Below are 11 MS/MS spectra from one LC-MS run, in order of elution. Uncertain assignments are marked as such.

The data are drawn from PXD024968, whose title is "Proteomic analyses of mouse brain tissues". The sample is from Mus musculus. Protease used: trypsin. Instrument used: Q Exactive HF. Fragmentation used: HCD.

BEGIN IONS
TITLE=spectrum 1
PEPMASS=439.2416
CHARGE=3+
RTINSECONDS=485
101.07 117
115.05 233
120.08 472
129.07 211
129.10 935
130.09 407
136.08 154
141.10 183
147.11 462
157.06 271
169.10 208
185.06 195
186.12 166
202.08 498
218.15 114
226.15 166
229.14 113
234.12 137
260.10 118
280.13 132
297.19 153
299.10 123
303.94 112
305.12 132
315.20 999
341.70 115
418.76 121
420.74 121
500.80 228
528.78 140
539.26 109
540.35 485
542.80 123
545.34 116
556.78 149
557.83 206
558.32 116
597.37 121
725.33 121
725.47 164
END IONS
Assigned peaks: y3 315.20, y1-H2O 129.10, b2 202.08, y5 540.35, imm(F) 120.08, y1 147.11, y1-NH3 130.09, y8++ 500.80, int(PA) 169.10, b2-NH3 185.06, int(PA-CO) 141.10, int(PK) 226.15, y6 725.47, y3-H2O 297.19, b3-NH3 299.10, y7-NH3++ 418.76, imm(Q) 101.07, y2 218.15
Sequence: SNNFQK[Carbamidomethyl]PKPAK
Probability correct: 65%
Not ruled out: SNNFQKPK[Carbamidomethyl]PAK [10%]; something else [25%]
The doubt is over which residue is modified.

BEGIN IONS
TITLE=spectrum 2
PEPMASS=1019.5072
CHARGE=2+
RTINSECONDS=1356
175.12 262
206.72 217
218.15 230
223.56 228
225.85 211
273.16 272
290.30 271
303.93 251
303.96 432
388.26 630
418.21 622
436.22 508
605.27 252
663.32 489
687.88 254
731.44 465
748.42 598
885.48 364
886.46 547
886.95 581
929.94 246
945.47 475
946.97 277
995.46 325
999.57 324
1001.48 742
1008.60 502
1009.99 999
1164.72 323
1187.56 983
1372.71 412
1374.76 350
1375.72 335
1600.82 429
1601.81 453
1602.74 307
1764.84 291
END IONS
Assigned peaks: p-H2O++ 1009.99, y4 388.26, b4-H2O 418.21, y8 748.42, b4 436.22, y14 1372.71, y9 885.48, y17 1764.84, y18++ 946.97, b3 273.16, y2 218.15
Sequence: GSKYNN[Deamidated]GSTELHSSSVGLAK isolated at M+1
Probability correct: 85%
Not ruled out: something else [15%]

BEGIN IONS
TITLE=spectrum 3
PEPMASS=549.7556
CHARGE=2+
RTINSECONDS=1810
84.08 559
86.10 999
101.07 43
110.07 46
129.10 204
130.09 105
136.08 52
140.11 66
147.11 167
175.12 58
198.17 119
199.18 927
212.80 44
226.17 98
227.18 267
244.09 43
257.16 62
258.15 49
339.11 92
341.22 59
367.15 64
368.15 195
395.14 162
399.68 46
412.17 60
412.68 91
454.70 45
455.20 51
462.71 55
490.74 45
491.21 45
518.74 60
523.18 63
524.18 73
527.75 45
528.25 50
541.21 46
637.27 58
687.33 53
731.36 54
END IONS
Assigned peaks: imm(L/I) 86.10, a2 199.18, imm(K-NH3) 84.08, b2 227.18, y1-H2O 129.10, y1 147.11, y1-NH3 130.09, b4 523.18, y2-H2O 257.16, b3 341.22, y2-NH3 258.15, imm(Q) 101.07
Sequence: LINELSTQK plus an iron(III) ion in place of three protons (+52.911 Da), site not determined
Probability correct: 90%

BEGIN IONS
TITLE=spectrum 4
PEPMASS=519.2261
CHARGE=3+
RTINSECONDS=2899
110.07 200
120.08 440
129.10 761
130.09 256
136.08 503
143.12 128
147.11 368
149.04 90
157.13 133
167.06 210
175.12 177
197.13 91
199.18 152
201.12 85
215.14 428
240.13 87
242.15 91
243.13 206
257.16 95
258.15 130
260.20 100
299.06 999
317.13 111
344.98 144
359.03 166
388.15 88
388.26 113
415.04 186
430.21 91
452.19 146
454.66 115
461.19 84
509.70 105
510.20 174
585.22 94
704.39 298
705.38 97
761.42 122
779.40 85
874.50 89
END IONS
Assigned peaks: y1-H2O 129.10, a2 215.14, y1 147.11, y6 704.39, y1-NH3 130.09, b2 243.13, y2-NH3 258.15, y3 388.26, int(GMQ) 317.13, y2-H2O 257.16, int(LGMQ) 430.21, int(ALG) 242.15
Sequence: IEDEQALGMQLQK + an iron(III) ion in place of three protons (+52.911 Da) (site open)
Probability correct: 40%
Not ruled out: something else [60%]

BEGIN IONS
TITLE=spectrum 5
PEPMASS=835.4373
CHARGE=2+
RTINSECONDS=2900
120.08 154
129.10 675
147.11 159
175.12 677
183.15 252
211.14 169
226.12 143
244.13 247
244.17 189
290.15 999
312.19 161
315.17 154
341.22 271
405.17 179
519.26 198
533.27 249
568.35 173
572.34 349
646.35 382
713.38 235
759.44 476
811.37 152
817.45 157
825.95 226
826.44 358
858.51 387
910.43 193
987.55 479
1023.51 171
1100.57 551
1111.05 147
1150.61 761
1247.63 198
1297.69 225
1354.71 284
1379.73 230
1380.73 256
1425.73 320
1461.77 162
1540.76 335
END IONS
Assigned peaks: y2 290.15, y9 1150.61, y1 175.12, y8 987.55, y6 759.44, y7 858.51, y5 646.35, y13 1540.76, y12 1425.73, y11 1354.71, b12 13C 1380.73, y4 533.27, b2 244.13, y12++ 713.38, b12 1379.73, y10 1297.69, b5 519.26, b8 910.43, y3 405.17, b9 1023.51, imm(F) 120.08, b3 315.17, b7 811.37, b2-H2O 226.12
Sequence: KDAGFYEVILKDDR isolated at M+1
Probability correct: 99%

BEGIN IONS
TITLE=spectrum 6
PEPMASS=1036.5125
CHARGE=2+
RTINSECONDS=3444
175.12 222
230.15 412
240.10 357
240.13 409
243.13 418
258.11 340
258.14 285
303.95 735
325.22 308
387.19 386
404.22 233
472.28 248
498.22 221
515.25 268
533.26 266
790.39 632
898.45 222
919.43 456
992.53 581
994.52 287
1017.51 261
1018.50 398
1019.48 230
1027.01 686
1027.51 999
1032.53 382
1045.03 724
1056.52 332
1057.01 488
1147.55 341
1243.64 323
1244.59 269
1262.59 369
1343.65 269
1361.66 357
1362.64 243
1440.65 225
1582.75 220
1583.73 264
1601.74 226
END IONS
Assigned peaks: p-H2O++ 1027.51, y7 790.39, y8 919.43, int(LE) 243.13, b2 230.15, y3-NH3 387.19, y9 1032.53, y11 1262.59, y12 1361.66, int(QQ[Ammonia-loss]) 240.10, y10 1147.55, int(EQ) 258.11, b3-H2O 325.22, y2-H2O 258.14, y11-H2O 1244.59, y12-H2O 1343.65, y4-H2O 515.25, y4 533.26, y14-NH3 1583.73, b4 472.28, y3 404.22, y14-H2O 1582.75
Sequence: TKLEQQ[Ammonia-loss]VDDLEGSLEQEK
Probability correct: 35%
Not ruled out: TKLEQ[Ammonia-loss]QVDDLEGSLEQEK [35%]; something else [30%]
The doubt is over which residue is modified.

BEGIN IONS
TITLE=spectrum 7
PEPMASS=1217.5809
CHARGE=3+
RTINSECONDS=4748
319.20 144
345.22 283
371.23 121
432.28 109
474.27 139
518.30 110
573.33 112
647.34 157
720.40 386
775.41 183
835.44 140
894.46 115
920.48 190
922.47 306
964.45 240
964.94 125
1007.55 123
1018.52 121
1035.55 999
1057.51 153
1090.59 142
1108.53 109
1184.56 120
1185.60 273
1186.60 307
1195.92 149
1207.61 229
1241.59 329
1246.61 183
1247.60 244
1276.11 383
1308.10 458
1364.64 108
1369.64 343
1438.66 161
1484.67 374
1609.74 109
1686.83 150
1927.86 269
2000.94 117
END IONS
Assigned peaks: b8 1035.55, y23++ 1308.10, y6 720.40, y23-CH4SO++ 1276.11, y13 1484.67, y12 1369.64, y11 1241.59, b7 922.47, y3 345.22, y17 1927.86, y17++ 964.45, b6 775.41, b5 647.34, p-CH4SO+++ 1195.92, y7 835.44, y4 474.27, b8-NH3 1018.52, b3 371.23, y10 1184.56, y5 573.33, b4 518.30, y24++ 1364.64
Sequence: KIEFEQFLPM[Oxidation]MQAISNNKDQGGYEDFVEGLR isolated at M+1
Probability correct: 90%

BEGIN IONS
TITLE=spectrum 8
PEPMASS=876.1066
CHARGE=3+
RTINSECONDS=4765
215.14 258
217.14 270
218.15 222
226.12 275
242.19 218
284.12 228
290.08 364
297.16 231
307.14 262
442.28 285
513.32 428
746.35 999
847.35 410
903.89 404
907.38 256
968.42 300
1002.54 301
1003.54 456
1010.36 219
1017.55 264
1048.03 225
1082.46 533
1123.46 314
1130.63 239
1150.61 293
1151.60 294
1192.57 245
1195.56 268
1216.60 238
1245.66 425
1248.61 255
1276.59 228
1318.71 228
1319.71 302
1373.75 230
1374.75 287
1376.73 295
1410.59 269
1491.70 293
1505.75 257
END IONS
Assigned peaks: b2 290.08, y19++ 1048.03
Sequence: C[Carbamidomethyl]ELQAALEEAEASLEHEEGKILR isolated at M+1
Probability correct: 30%
Not ruled out: C[Carbamidomethyl]EIQAALEEAEASLEHEEGKILR isolated at M+1 [30%]; something else [40%]
These differ only by I and L, which have the same mass.

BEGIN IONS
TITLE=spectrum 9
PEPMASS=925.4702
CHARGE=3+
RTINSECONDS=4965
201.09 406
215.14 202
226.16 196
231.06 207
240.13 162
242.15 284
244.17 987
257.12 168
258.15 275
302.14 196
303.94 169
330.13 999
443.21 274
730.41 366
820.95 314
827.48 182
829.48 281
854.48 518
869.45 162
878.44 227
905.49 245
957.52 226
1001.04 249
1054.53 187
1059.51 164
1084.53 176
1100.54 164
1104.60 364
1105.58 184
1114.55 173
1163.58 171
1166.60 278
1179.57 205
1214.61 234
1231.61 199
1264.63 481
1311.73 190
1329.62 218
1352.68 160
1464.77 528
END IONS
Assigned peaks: y12 1464.77, y10 1264.63, b2 201.09, y6 730.41, y9 1104.60, y7 829.48, y2-H2O 258.15, y8 957.52
Sequence: EALPTWDKQIQSLC[Carbamidomethyl]FQVNNLLEK
Probability correct: 85%
Not ruled out: something else [15%]

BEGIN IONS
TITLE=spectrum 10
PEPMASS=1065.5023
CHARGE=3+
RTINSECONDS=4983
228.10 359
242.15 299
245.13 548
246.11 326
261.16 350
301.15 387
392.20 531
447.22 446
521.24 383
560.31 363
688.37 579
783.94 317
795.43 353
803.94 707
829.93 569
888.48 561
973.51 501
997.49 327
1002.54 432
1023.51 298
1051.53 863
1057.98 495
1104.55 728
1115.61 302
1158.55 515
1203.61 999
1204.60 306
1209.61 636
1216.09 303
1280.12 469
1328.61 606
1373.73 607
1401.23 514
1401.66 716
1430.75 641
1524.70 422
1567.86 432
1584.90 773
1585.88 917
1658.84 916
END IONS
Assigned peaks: y9 1051.53, y11 1209.61, y6 688.37, y8 888.48, y4 447.22, y3-H2O 301.15, y5 560.31, b3-H2O 228.10, b3 246.11
Sequence: STGMIEMVMDRFTIENEGTYTVQIQDGK isolated at M+1
Probability correct: 85%
Not ruled out: something else [15%]

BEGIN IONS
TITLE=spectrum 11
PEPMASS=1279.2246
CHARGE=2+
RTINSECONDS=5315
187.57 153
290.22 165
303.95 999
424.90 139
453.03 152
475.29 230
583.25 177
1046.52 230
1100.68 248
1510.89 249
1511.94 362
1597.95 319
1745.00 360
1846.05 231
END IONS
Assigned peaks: y18 1745.00, y17 1597.95, y16 1510.89, y12 1100.68, y5 475.29, b9 1046.52, b5-NH3 583.25
Sequence: NQDKNIVFSPLSISAALALVSLGAK isolated at M+1
Probability correct: 60%
Not ruled out: something else [40%]